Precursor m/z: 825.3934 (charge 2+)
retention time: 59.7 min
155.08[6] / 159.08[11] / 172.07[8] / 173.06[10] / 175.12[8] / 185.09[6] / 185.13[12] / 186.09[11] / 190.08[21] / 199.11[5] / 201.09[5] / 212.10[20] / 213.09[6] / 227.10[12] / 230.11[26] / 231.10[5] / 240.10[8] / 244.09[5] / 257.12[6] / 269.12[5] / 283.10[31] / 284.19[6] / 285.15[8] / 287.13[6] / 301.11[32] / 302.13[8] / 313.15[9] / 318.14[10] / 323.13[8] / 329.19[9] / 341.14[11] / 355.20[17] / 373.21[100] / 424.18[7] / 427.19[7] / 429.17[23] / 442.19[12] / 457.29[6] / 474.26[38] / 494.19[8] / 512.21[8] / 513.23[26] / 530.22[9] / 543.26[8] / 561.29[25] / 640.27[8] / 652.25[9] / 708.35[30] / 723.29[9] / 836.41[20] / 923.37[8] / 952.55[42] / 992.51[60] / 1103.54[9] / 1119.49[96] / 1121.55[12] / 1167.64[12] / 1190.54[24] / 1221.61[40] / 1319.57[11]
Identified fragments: 373.21 (y3 +PEK), 474.26 (y4 +T), 561.29 (y5 +S), 708.35 (y6 +F), 836.41 (y7 +Q), 992.51 (y9 +GV), 1221.61 (y11 +TQ), 173.06 (b2 +DG), 301.11 (b3 +Q), 429.17 (b4 +Q), 530.22 (b5 +T), 355.20 (y3-H2O), 1103.54 (y10-NH3), 283.10 (b3-H2O), 512.21 (b5-H2O), 640.27 (b6-H2O), 186.09 (internal GQ), 199.11 (internal TP), 212.10 (internal QT-H2O), 227.10 (internal PE), 230.11 (internal QT), 257.12 (internal QQ), 285.15 (internal QGV), 287.13 (internal TQG)
Sequence: DGQQTQGVQFSTPEK [99%]
PTMs: none; Calculated monoisotopic mass: 1648.7693 Da; Precursor error: +1.8 ppm; Matched intensity: 54%; Bond coverage: 10 of 14; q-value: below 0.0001; Protein: Citramalate synthase (SPO2130, Q5LRJ7); Precursor neutral mass: 1648.772 Da; Residues whose order the peaks leave open: D1-G2, G7-V8, P13-K15

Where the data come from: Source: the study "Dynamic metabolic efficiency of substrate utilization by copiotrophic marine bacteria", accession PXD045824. Species in the dataset: Alteromonas macleodii and Ruegeria pomeroyi DSS-3. Digestion of the proteins employed trypsin. Instrument | Orbitrap Fusion.